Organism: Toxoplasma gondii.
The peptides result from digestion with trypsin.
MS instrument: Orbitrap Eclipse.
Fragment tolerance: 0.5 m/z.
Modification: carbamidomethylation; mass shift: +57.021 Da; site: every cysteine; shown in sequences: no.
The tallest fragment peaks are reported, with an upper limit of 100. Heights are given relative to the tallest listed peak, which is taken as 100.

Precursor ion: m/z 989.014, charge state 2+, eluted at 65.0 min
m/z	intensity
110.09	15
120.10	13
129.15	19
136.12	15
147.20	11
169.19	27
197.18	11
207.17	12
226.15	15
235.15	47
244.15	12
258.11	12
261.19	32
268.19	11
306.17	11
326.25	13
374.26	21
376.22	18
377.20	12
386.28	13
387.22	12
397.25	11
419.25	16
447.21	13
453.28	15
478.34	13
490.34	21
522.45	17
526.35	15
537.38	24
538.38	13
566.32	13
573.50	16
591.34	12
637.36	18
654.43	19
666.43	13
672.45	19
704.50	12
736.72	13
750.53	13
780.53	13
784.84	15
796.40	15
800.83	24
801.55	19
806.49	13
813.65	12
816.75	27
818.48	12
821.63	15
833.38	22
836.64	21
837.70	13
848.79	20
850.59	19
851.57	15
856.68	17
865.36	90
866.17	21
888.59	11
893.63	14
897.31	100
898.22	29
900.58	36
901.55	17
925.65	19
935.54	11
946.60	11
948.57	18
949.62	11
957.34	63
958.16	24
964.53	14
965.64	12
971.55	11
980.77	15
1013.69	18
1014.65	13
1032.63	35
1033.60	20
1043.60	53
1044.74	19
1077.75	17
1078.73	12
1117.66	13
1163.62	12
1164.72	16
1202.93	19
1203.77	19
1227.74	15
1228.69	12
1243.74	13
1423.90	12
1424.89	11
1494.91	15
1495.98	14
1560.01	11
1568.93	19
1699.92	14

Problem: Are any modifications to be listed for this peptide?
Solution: Yes. Present: oxidation on M6 and oxidation on M12.

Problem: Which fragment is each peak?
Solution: 147.20 [y1 +K], 261.19 [y2 +N], 374.26 [y3 +L], 537.38 [y4 +Y], 666.43 [y5 +E], 900.58 [y7 +SM(ox)], 1013.69 [y8 +I], 1227.74 [y10 +TL], 897.31 [y15(2+)], 419.25 [b4], 490.34 [b5 +A], 637.36 [b6 +M(ox)], 750.53 [b7 +I], 964.53 [b9 +TL], 1077.75 [b10 +I], 1164.72 [b11 +S], 129.15 [y1-H2O], 244.15 [y2-NH3], 796.40 [y6-NH3], 946.60 [b9-H2O], 110.09 [Imm-H], 136.12 [Imm-Y], 901.55 [y7 M+1], 1014.65 [y8 M+1], 1078.73 [b10 M+1], 1228.69 [y10 M+1]

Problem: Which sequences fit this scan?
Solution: IAPHAM(ox)ITLISM(ox)EYLNK
Chance of being right: 99%
Could also be: none

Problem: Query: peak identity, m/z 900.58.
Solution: The annotation at m/z 900.58 is y7, which stands for the last 7 residues (SMEYLNK), charge 1+.

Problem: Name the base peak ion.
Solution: At m/z 897.31 the ion is y15(2+), which denotes the last 15 residues (PHAMITLISMEYLNK), charge 2+.